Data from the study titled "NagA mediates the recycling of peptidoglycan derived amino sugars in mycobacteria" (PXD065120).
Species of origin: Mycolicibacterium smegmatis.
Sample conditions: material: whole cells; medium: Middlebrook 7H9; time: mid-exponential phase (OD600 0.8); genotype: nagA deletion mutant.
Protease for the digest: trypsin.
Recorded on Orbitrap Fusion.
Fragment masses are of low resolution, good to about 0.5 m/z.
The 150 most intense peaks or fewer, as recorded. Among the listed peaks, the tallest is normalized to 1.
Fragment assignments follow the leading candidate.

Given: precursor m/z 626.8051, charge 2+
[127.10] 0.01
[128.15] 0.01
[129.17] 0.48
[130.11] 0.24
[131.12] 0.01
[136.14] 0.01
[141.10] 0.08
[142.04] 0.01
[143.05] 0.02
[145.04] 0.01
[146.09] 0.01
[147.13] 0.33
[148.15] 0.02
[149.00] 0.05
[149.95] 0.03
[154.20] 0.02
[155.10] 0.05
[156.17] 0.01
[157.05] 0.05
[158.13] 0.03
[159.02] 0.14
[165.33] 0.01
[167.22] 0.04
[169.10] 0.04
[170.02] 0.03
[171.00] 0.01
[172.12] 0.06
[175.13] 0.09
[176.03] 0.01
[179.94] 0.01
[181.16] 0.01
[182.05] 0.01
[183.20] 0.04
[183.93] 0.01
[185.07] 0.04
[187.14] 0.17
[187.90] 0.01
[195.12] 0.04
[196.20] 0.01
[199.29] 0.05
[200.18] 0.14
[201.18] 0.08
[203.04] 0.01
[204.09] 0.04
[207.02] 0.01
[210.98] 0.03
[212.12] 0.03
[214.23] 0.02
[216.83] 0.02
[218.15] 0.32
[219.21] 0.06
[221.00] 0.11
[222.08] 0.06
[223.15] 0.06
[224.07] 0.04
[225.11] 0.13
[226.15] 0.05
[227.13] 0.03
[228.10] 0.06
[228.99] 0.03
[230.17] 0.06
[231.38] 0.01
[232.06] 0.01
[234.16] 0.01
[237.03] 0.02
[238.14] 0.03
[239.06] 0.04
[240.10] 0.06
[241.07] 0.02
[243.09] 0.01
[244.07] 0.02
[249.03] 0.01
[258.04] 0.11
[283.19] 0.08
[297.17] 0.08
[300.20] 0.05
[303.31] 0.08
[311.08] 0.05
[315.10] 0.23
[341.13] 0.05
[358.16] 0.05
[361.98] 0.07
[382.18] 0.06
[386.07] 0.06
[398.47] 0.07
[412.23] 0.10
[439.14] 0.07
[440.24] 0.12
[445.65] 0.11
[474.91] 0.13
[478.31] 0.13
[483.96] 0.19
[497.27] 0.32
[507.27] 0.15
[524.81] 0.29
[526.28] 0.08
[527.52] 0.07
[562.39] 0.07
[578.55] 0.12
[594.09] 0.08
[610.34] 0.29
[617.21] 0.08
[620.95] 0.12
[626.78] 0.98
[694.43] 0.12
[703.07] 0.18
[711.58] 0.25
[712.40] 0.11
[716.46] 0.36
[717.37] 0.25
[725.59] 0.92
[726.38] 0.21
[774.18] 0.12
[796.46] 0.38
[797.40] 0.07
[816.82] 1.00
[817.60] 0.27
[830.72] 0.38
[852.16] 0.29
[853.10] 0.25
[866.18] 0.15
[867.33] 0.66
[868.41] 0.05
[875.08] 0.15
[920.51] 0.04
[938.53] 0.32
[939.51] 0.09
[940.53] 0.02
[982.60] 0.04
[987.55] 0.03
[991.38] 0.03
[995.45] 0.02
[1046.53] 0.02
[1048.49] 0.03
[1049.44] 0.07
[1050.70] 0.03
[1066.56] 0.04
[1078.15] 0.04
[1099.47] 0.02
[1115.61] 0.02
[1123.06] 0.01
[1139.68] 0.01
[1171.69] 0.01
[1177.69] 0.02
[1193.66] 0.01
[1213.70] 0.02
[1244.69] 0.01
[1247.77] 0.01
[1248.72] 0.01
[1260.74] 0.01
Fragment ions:
- 725.59: y7
- 867.33: y9
- 796.46: y8
- 938.53: y10
- 497.27: y5
- 610.34: y6
- 524.81: y11-H2O++
- 315.10: b3
- 187.14: b2
- 159.02: a2
- 440.24: y4 or b5-NH3
- 175.13: y1
- 939.51: y10 isotope
- 303.31: y3
- 297.17: b3-H2O
- 797.40: y8 isotope
- 439.14: b5-H2O
- 1049.44: y11-NH3
- 228.10: y2-H2O
- 358.16: a4
- 868.41: y9 isotope
- 157.05: y1-H2O
- 169.10: b2-H2O
- 920.51: y10-H2O
- 1066.56: y11
- 1048.49: y11-H2O
- 1177.69: y12-H2O
Peptide call: GEQAAADIGHGAR
ID confidence: secure
Modifications: none
Calculated mass: 1251.5956 Da
Precursor error: +0.0 ppm
Explained intensity: 31%
Backbone bonds with an ion: 9 of 12
Source protein: Oxidoreductase, short chain dehydrogenase/reductase family protein (MSMEG_6753, A0R723)
Measured neutral mass: 1251.596 Da